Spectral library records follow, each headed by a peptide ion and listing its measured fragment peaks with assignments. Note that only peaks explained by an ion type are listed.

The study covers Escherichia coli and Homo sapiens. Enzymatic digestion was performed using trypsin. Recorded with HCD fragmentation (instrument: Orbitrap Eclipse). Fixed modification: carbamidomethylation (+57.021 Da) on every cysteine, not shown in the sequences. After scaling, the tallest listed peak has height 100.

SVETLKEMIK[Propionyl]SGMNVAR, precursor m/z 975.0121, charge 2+
1. 1291.648,100 y11
2. 918.480,74 y8
3. 1419.742,60 y12
4. 1162.606,58 y10
5. 734.361,47 y7
6. 399.188,39 b4-18
7. 175.119,33 y1
8. 417.198,33 b4
9. 187.107,30 b2
10. 787.420,25 b7
11. 159.113,24 a2
12. 316.150,23 b3
13. 512.272,17 b5-18
14. 647.329,16 y6
15. 246.090,14 MN internal
16. 966.505,13 precursor-17^2
ID confidence: very likely